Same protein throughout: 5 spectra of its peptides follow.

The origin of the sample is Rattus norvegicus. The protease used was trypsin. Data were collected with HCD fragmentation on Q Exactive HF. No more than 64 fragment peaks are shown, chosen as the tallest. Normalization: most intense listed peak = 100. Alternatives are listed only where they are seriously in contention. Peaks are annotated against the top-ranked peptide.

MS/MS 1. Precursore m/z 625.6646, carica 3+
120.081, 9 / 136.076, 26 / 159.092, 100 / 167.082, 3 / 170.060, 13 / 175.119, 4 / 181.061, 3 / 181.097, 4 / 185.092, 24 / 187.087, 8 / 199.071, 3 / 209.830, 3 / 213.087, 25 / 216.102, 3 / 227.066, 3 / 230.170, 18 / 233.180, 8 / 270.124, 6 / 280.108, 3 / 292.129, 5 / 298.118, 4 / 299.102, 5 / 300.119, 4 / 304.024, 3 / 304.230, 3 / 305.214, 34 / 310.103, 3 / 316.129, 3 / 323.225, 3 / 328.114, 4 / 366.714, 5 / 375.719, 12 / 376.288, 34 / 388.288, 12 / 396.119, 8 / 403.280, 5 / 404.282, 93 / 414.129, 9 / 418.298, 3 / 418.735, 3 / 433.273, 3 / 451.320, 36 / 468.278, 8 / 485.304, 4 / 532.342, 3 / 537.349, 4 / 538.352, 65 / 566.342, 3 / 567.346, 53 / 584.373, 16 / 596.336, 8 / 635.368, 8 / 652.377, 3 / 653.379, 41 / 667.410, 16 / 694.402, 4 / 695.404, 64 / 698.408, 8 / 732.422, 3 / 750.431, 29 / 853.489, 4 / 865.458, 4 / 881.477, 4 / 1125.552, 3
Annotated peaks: 451.320 y1 | 538.352 y2 | 653.379 y3 | 750.431 y4 | 375.719 y4^2+ | 865.458 y5 | 404.282 b1 | 567.346 b2 | 695.404 b3 | 881.477 b4 | 1125.552 b6 | 635.368 y3-H2O | 732.422 y4-H2O | 366.714 y4-H2O^2+ | 376.288 a1 | 667.410 a3 | 853.489 a4 | 185.092 DP-CO internal | 213.087 DP internal | 292.129 YQ internal | 298.118 WE-H2O internal | 300.119 PDS internal | 316.129 WE internal | 328.114 DPD internal | 136.076 imm Y | 159.092 imm W | 305.214 intact tag
Proposed peptide: (+304.21)-VYQWEDPDSK(+304.21) - 99%

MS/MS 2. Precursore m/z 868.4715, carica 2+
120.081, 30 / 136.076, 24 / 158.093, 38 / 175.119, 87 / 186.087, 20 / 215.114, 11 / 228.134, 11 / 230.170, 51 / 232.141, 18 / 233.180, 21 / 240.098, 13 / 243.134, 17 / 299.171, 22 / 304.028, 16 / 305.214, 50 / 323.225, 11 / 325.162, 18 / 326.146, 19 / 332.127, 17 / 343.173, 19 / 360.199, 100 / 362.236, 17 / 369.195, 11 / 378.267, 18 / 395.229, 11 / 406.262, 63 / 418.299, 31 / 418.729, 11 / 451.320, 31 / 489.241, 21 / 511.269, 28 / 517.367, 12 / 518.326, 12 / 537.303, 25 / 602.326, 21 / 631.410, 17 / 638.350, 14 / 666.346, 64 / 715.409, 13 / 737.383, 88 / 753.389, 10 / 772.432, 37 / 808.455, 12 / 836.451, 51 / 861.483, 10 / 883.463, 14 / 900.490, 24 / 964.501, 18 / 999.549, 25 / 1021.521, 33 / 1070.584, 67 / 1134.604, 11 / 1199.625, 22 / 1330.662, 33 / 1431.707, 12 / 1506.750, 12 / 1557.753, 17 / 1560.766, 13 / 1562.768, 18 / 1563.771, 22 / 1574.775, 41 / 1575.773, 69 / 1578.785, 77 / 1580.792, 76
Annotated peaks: 175.119 y1 | 232.141 y2 | 360.199 y3 | 489.241 y4 | 602.326 y5 | 715.409 y6 | 772.432 y7 | 900.490 y8 | 999.549 y9 | 406.262 b1 | 537.303 b2 | 666.346 b3 | 737.383 b4 | 836.451 b5 | 964.501 b6 | 1134.604 b8 | 158.093 y1-NH3 | 215.114 y2-NH3 | 343.173 y3-NH3 | 883.463 y8-NH3 | 378.267 a1 | 638.350 a3 | 808.455 a5 | 186.087 QG internal | 228.134 VQ internal | 243.134 LE internal | 299.171 AVQ internal | 332.127 MEA internal | 305.214 intact tag
Proposed peptide: (+304.21)-TMEAVQGLLEQGR - 99%

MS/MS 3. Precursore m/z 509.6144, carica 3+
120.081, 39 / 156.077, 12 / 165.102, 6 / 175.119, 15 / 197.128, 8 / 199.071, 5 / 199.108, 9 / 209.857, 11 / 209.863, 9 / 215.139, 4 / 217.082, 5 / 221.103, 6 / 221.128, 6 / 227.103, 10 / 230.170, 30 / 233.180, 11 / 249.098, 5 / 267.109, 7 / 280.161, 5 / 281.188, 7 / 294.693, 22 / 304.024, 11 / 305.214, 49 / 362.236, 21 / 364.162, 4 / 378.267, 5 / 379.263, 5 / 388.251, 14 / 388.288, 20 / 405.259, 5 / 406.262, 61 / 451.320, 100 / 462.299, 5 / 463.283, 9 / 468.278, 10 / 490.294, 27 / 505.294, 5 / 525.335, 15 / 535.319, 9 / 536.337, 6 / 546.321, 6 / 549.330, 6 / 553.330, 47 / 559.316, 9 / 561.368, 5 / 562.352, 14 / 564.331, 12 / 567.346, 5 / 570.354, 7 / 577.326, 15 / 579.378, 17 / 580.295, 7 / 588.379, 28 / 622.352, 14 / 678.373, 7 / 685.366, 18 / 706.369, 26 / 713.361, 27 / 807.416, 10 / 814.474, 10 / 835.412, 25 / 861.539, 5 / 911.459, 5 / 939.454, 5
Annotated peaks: 451.320 y1 | 588.379 y2 | 294.693 y2^2+ | 814.474 y4 | 406.262 b1 | 553.330 b2 | 713.361 b3 | 939.454 b5 | 535.319 b2-H2O | 378.267 a1 | 525.335 a2 | 685.366 a3 | 911.459 a5 | 199.108 PE-CO internal | 227.103 PE internal | 249.098 EH-H2O internal | 267.109 EH internal | 364.162 PEH internal | 120.081 imm F | 305.214 intact tag
Proposed peptide: (+304.21)-TFC(+57.02)PEHK(+304.21) - 99%

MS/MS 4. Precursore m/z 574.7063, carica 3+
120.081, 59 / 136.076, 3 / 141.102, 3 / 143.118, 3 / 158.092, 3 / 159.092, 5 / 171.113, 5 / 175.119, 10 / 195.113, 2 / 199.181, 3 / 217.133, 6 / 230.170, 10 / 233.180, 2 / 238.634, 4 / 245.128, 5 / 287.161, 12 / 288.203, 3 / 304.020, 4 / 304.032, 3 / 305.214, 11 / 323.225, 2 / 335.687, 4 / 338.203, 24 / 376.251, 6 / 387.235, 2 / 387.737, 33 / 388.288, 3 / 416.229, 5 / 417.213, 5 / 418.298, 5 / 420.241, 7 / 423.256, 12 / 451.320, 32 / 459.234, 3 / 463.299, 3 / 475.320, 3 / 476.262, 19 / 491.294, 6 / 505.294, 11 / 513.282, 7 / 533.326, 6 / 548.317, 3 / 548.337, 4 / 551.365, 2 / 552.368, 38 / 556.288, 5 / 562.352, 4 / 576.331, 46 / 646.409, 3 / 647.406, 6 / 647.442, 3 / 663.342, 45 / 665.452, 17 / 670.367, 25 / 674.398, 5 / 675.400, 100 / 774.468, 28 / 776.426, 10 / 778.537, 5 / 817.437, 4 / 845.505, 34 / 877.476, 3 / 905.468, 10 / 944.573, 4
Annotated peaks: 451.320 y1 | 552.368 y2 | 665.452 y3 | 778.537 y4 | 376.251 b1 | 505.294 b2 | 576.331 b3 | 675.400 b4 | 774.468 b5 | 845.505 b6 | 944.573 b7 | 647.442 y3-H2O | 548.337 a3 | 647.406 a4 | 143.118 AV-CO internal | 171.113 AV internal | 305.214 intact tag
Proposed peptide: (+304.21)-AEAVVAVLLTK(+304.21) - 99%

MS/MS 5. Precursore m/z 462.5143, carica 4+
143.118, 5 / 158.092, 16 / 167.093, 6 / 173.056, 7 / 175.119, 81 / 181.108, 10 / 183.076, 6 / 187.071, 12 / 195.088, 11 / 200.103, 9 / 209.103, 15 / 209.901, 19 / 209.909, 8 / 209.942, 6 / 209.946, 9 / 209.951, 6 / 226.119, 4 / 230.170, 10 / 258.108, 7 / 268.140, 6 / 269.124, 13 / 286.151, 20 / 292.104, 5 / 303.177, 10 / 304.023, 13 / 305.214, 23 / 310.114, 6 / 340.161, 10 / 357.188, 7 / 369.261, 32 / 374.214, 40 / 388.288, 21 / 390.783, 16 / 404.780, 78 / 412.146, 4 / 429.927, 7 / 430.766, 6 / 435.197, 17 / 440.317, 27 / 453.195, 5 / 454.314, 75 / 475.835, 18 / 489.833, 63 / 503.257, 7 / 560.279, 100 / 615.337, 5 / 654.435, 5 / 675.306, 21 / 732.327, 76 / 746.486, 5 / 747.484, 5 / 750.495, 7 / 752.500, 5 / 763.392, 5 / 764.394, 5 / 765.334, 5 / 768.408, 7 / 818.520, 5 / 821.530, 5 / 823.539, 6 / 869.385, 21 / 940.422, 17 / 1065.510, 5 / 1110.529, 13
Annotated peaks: 175.119 y1 | 303.177 y2 | 374.214 y3 | 503.257 y4 | 560.279 y5 | 675.306 y6 | 732.327 y7 | 869.385 y8 | 435.197 y8^2+ | 940.422 y9 | 1110.529 y11 | 369.261 b1^2+ | 404.780 b2^2+ | 454.314 b3^2+ | 489.833 b4^2+ | 429.927 b7^3+ | 158.092 y1-NH3 | 286.151 y2-NH3 | 357.188 y3-NH3 | 167.093 HG-CO internal | 173.056 GD internal | 181.108 AH-CO internal | 187.071 GE internal | 195.088 HG internal | 200.103 AQ internal | 209.103 AH internal | 258.108 GEA internal | 310.114 HGD internal | 305.214 intact tag
Proposed peptide: (+304.21)-K(+304.21)AVAHGDGEAQR - 99%

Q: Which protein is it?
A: Fatty acid synthase (Fasn, P12785).